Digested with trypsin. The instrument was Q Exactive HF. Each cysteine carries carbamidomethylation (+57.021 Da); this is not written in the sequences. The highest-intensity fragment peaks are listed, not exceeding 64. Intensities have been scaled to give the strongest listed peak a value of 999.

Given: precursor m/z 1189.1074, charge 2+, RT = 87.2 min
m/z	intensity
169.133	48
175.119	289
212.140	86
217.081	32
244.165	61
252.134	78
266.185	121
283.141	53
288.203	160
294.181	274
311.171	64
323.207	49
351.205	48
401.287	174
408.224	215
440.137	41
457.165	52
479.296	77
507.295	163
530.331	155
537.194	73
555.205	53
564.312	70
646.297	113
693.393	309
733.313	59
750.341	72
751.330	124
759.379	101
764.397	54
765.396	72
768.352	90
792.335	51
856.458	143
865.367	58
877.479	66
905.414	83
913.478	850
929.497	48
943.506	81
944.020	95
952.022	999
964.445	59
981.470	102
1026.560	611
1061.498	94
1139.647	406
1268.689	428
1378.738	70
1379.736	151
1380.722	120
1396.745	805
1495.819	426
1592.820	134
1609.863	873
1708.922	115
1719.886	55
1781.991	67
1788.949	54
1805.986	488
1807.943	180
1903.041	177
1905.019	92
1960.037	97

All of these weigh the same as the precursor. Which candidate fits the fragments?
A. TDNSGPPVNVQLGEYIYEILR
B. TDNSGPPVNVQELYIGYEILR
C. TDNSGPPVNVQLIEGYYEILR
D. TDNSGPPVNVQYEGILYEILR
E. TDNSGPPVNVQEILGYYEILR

The answer is E, TDNSGPPVNVQEILGYYEILR.

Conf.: firm
Annotation:
m/z 175.119: y1
m/z 288.203: y2
m/z 401.287: y3
m/z 530.331: y4
m/z 693.393: y5
m/z 856.458: y6
m/z 913.478: y7
m/z 1026.560: y8
m/z 1139.647: y9
m/z 1268.689: y10
m/z 1396.745: y11
m/z 1495.819: y12
m/z 1609.863: y13
m/z 1708.922: y14
m/z 1805.986: y15
m/z 1903.041: y16
m/z 952.022: y16^2+
m/z 1960.037: y17
m/z 217.081: b2
m/z 768.352: b8
m/z 981.470: b10
m/z 1378.738: y11-18
m/z 1379.736: y11-17
m/z 1592.820: y13-17
m/z 1788.949: y15-17
m/z 943.506: y16-17^2+
m/z 457.165: b5-18
m/z 555.205: b6-17
m/z 750.341: b8-18
m/z 751.330: b8-17
m/z 865.367: b9-17
m/z 964.445: b10-17
m/z 252.134: internal GPP
m/z 294.181: internal PPV
m/z 311.171: internal PVN
m/z 351.205: internal GPPV
m/z 408.224: internal PPVN
m/z 507.295: internal PPVNV